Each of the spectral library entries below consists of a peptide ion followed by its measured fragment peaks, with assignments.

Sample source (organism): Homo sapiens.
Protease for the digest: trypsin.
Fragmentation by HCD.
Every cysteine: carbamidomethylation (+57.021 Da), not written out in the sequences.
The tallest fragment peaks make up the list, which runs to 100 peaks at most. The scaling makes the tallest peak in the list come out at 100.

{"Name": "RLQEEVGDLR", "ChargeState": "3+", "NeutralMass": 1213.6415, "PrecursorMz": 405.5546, "peakList": [[101.006,2],[101.060,2],[101.071,4,"immonium Q"],[102.055,33,"immonium E"],[103.022,6],[110.072,5],[112.087,2,"immonium R-NH3"],[118.999,2],[119.016,2],[120.081,2],[121.032,2],[130.050,10],[130.065,2],[131.070,2],[133.086,4],[134.993,5],[136.076,2],[149.023,2],[150.988,1],[153.004,2],[155.070,2],[157.108,2,"y1-H2O+"],[158.092,2,"y1-NH3+"],[159.092,6],[170.060,5],[171.047,2],[173.056,1,"int. GD"],[175.096,2],[175.119,15,"y1+"],[180.059,2],[183.113,6],[187.042,3],[189.058,3],[203.020,3],[211.959,1],[211.962,5],[211.968,7],[221.030,2],[230.629,3,"y4++"],[241.082,12,"int. EE-H2O"],[242.197,2,"a2+"],[257.051,2],[259.092,5,"int. EE"],[264.151,2,"b4++"],[270.192,26,"b2+"],[271.177,3,"y2-NH3+"],[276.166,11],[280.164,5,"y5++"],[287.219,5],[288.203,100,"y2+"],[289.133,5],[294.144,3],[306.159,4],[337.686,5],[338.676,2],[341.055,2],[352.114,4],[352.203,3],[353.055,3],[370.256,3,"a3+"],[381.224,3,"b3-NH3+"],[391.194,2],[396.189,3],[397.676,3],[398.251,33,"b3+"],[403.230,9,"y3+"],[443.224,1,"y4-NH3+"],[460.251,77,"y4+"],[478.225,8],[499.299,9,"a4+"],[500.283,2],[510.267,6,"b4-NH3+"],[527.294,50,"b4+"],[559.320,39,"y5+"],[611.314,1],[621.300,2],[625.294,10],[628.341,11,"a5+"],[638.326,2,"b5-H2O+"],[639.309,5,"b5-NH3+"],[656.336,80,"b5+"],[670.352,3,"y6-H2O+"],[688.361,6,"y6+"],[755.405,2,"b6+"],[781.383,2],[817.405,2,"y7+"]]}
P(correct): 0.99

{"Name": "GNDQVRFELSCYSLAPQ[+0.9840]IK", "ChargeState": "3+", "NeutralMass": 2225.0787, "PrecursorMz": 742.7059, "peakList": [[101.072,5,"immonium Q"],[102.056,10,"immonium E"],[105.067,10],[120.082,48,"immonium F"],[127.051,9],[129.103,19,"y1-H2O+"],[130.087,14,"y1-NH3+"],[133.044,25,"immonium C(cam)"],[136.077,62,"immonium Y"],[147.114,22,"y1+"],[155.046,10,"b2-NH3+"],[157.135,22,"int. LA-CO"],[159.077,5],[169.098,6,"int. AP"],[172.073,13,"b2+"],[173.130,10,"int. LS-CO"],[175.120,5],[183.115,7,"int. LS-H2O"],[185.130,7,"int. LA"],[197.129,7],[199.109,7,"int. PQ[+0.9840]-CO"],[201.124,13,"int. LS"],[215.140,5],[223.109,5,"int. YS-CO"],[227.104,32,"int. PQ[+0.9840]"],[229.120,12],[231.114,4],[235.109,7],[244.094,6,"int. DQ"],[248.072,18,"int. SC"],[249.124,8,"int. FE-CO"],[251.104,6,"int. YS"],[260.198,39,"y2+"],[270.074,5,"b3-NH3+"],[277.120,16,"int. FE"],[287.102,8,"b3+"],[296.109,13,"int. CY-CO"],[298.141,8,"int. APQ[+0.9840]"],[304.127,4],[320.125,5],[324.103,6,"int. CY"],[340.189,18,"int. PQ[+0.9840]I"],[346.178,5],[372.194,12],[383.229,5],[393.125,6,"int. SCY-H2O"],[411.136,8,"int. SCY"],[411.225,6,"int. LAPQ[+0.9840]"],[433.220,8,"int. RFE"],[436.187,8],[441.216,10],[459.226,5],[465.216,4,"b8-NH3++"],[473.727,4,"b8++"],[474.229,4,"b8++ 13C"],[486.295,100,"y4+"],[487.220,21],[507.227,7],[521.752,7,"b9-NH3++"],[530.266,10,"b9++"],[532.284,6],[539.322,5],[546.306,6,"int. RFEL"],[557.333,52,"y5+"],[565.273,5,"b10-NH3++"],[573.783,6,"b10++"],[578.235,9],[621.269,5],[653.307,5,"b6-NH3+"],[670.323,10,"b6+"],[670.417,27,"y6+"],[677.305,4],[708.301,10],[757.452,76,"y7+"],[775.371,6],[795.332,9],[834.392,5],[852.355,34],[856.953,7,"y14++"],[857.435,6],[902.491,4,"y8-H2O+"],[918.434,4],[920.516,40,"y8+"],[929.412,5,"b8-NH3+"],[946.442,28,"b8+"],[970.504,5,"y16++"],[974.457,5],[999.422,10],[1008.525,7],[1028.006,6,"y17++"],[1028.522,7],[1059.528,20,"b9+"],[1080.544,12,"y9+"],[1114.448,6],[1128.543,7,"b10-H2O+"],[1129.566,7],[1146.556,12,"b10+"],[1167.582,9,"y10+"],[1215.573,7],[1306.584,6,"b11+"]]}
P(correct): 0.99

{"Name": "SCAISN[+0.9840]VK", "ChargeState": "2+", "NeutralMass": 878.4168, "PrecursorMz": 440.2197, "peakList": [[101.072,4],[102.056,7],[105.067,100],[106.033,2],[110.072,18],[112.077,6],[113.072,3],[115.087,2],[116.017,5],[120.082,19],[127.088,2],[129.067,4],[129.103,44,"y1-H2O+"],[130.087,23,"y1-NH3+"],[131.082,16],[133.044,11,"immonium C(cam)"],[134.028,3],[136.077,14],[139.051,2],[141.067,3],[143.083,2],[147.114,46,"y1+"],[155.082,2],[157.062,18],[157.135,15],[161.039,2],[163.051,2],[169.098,2],[171.077,6],[173.129,7],[175.120,10],[181.062,3],[183.078,4],[183.114,2],[183.151,2],[185.130,15],[187.054,2],[187.109,3],[187.146,3],[189.088,2],[196.008,8],[199.073,3],[201.124,4],[203.068,2],[204.082,7],[204.135,5],[210.089,3],[213.034,30],[213.089,2],[217.084,4],[218.152,2],[220.076,16,"a2+"],[228.099,34],[228.172,8,"y2-H2O+"],[231.045,2],[232.077,8],[239.177,2],[240.136,2],[246.120,3],[246.183,68,"y2+"],[248.071,44,"b2+"],[251.152,2],[254.155,3],[272.174,8],[275.173,4],[285.137,2],[298.142,3,"int. ISN[+0.9840]-H2O"],[302.136,5,"int. SN[+0.9840]V"],[307.145,2],[316.152,7,"int. ISN[+0.9840]"],[319.109,22,"b3+"],[345.159,3,"int. CAI"],[361.210,7,"y3+"],[369.181,5],[373.174,9],[387.187,17,"int. AISN[+0.9840]"],[387.225,2],[394.178,2],[396.701,6,"y7++"],[415.222,2,"int. ISN[+0.9840]V"],[423.228,5],[430.235,3,"y4-H2O+"],[432.194,2,"b4+"],[448.243,29,"y4+"],[458.264,6],[486.256,4],[491.228,4],[514.211,2],[518.260,4],[561.327,28,"y5+"],[571.295,4],[581.213,3],[583.282,2],[614.355,2,"y6-H2O+"],[632.365,70,"y6+"],[652.259,2],[662.321,6],[669.309,2],[777.345,2],[792.398,4,"y7+"]]}
P(correct): 0.99

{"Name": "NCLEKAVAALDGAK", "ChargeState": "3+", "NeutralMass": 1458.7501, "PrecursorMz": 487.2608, "peakList": [[101.072,6],[102.056,16,"immonium E"],[110.072,6],[115.051,9],[115.088,15],[116.017,7],[120.082,38],[127.087,7],[129.103,81,"y1-H2O+"],[130.066,8],[130.087,27,"y1-NH3+"],[132.078,60],[133.044,25,"immonium C(cam)"],[133.061,12],[136.076,9],[141.067,13],[143.082,12],[143.119,16],[147.114,41,"y1+"],[155.119,7],[157.135,16],[171.114,10],[173.129,8],[175.091,6],[181.099,7],[183.150,9],[185.130,16],[185.166,11],[187.072,10],[197.130,6],[199.109,7],[199.181,15],[201.125,15,"y2-NH3+"],[203.086,11],[204.136,10],[213.162,5],[215.140,7],[219.151,6],[226.120,18],[227.177,9],[229.119,8],[240.135,20],[242.151,6,"int. AVA"],[243.134,23],[246.128,11],[247.087,13,"a2+"],[247.111,5],[247.145,8],[258.056,8,"b2-NH3+"],[258.145,12,"y3-NH3+"],[275.082,47,"b2+"],[275.173,65,"y3+"],[276.067,10],[286.141,10,"int. LDG"],[300.157,22,"int. ALD"],[302.156,6],[311.173,8,"int. EKA-H2O"],[315.131,8],[329.183,9,"int. EKA"],[331.680,4],[337.189,8],[343.144,6],[357.180,7,"int. ALDG"],[369.215,19],[371.147,5],[371.195,17,"int. AALD"],[372.227,42],[374.671,7],[388.167,13,"b3+"],[390.201,43,"y4+"],[423.246,7],[424.253,7],[426.236,5],[442.268,8,"int. LEKA"],[472.284,12,"y10++"],[473.275,20],[500.184,6,"b4-NH3+"],[502.233,16],[503.286,46,"y5+"],[517.211,10,"b4+"],[527.799,6,"y11-H2O++"],[528.304,7,"y11-H2O++ 13C"],[537.806,5],[569.242,9],[574.322,63,"y6+"],[588.306,14],[593.346,10,"y12++"],[593.845,11,"y12++ 13C"],[601.304,7],[640.278,9],[645.361,100,"y7+"],[673.864,6],[678.851,6],[698.326,6],[699.325,12],[716.341,27,"b6+"],[744.430,23,"y8+"],[748.332,51],[815.467,26,"y9+"],[861.416,13]]}
P(correct): 0.99

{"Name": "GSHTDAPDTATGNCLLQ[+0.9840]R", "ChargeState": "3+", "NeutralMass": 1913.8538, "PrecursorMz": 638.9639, "peakList": [[101.072,14],[102.056,28],[110.072,46,"immonium H"],[120.082,53],[129.103,85],[130.087,28],[131.082,64],[133.044,31,"immonium C(cam)"],[136.077,43],[141.067,13],[143.119,11],[145.098,15],[147.114,52],[155.083,14],[157.098,10],[158.093,28,"y1-NH3+"],[159.078,67],[169.134,10],[173.093,13],[173.129,11],[175.120,90,"y1+"],[181.062,10],[185.093,21],[185.166,10],[186.089,22],[195.077,19],[199.073,13],[201.124,52],[212.104,12],[213.088,59],[215.140,15],[216.099,26],[217.083,31],[226.085,14],[226.120,13],[226.155,13],[229.120,17],[231.098,12],[239.115,10],[241.082,22],[243.134,16],[244.095,21],[244.167,58],[245.077,18],[246.100,13],[246.128,12],[264.110,11,"b3-H2O+"],[274.104,96],[282.121,19,"b3+"],[296.126,28,"int. PDT-H2O"],[304.163,48,"y2+"],[314.135,18,"int. PDT"],[333.649,12,"b7++"],[359.198,13],[370.126,10],[383.171,12,"b4+"],[387.190,12],[417.248,52,"y3+"],[432.680,37,"b9-H2O++"],[433.188,12],[441.685,34,"b9++"],[454.202,16],[464.185,11],[468.200,17,"b10-H2O++"],[477.204,10,"b10++"],[481.739,11,"y8++"],[498.194,23,"b5+"],[530.334,54,"y4+"],[541.237,15,"a6+"],[551.222,27,"b6-H2O+"],[563.264,17],[569.234,73,"b6+"],[593.330,40],[650.841,40],[676.352,24],[690.365,44,"y5+"],[692.366,20],[701.364,68],[756.885,19],[765.885,39],[768.478,15],[775.418,13],[781.315,22,"b8+"],[787.384,12,"y6-NH3+"],[804.409,44,"y6+"],[818.434,17],[822.444,11],[844.409,14,"y7-NH3+"],[861.431,100,"y7+"],[864.342,24,"b9-H2O+"],[869.529,32],[879.934,11],[882.360,18,"b9+"],[904.456,24],[945.457,13,"y8-NH3+"],[953.409,18,"b10+"],[962.478,74,"y8+"],[968.592,10],[1015.503,12,"y9-H2O+"],[1033.506,30,"y9+"]]}
P(correct): 0.99